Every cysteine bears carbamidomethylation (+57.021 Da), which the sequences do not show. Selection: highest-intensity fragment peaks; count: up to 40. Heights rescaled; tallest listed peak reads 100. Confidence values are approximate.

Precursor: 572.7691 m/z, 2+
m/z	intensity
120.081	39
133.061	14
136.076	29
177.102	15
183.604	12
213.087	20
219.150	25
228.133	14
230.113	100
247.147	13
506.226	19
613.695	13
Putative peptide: FVINYDYPN
Confidence: 75%
Lower-ranked matches: something else - 25%
Peak labels:
y2	230.113
imm(F)	120.081
imm(Y)	136.076
a2	219.150
y2-NH3	213.087
internal-INYD	506.226
internal-IN	228.133
y1	133.061
b2	247.147

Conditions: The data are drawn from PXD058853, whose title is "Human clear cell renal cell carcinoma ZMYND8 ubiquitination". Material from Homo sapiens was analysed. Sample conditions: strain: HEK293T; material: cell lysate immunoprecipitate; genotype: overexpression of tagged ZMYND8, ubiquitin and SPOP. The proteins underwent trypsin digestion. The instrument in this experiment was LTQ Orbitrap Elite. Fragments with a clear isotope pattern were recalculated as singly charged ions.